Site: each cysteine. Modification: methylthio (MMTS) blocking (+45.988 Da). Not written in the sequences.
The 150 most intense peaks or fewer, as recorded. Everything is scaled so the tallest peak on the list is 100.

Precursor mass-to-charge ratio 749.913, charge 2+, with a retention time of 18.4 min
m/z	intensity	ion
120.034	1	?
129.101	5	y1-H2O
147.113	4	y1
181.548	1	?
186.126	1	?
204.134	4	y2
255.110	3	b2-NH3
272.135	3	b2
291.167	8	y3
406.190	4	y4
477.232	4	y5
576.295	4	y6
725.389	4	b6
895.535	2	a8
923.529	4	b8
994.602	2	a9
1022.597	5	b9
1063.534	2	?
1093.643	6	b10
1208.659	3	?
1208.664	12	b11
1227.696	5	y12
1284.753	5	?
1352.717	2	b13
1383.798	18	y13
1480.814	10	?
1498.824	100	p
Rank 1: DRPLKDVVVADSGK
P(correct): 99%
Molecular formula: C64H111N19O22; Theoretical neutral mass: 1497.8151 Da; Order taken from the database: P3-D6

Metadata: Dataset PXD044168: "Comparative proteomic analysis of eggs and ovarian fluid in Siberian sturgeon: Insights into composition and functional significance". The sample was sourced from Acipenser baerii. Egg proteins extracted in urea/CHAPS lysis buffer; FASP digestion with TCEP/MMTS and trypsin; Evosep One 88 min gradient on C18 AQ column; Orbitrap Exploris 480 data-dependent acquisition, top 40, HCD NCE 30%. Enzymatic digestion was performed using trypsin. The instrument in this experiment was Orbitrap Exploris 480.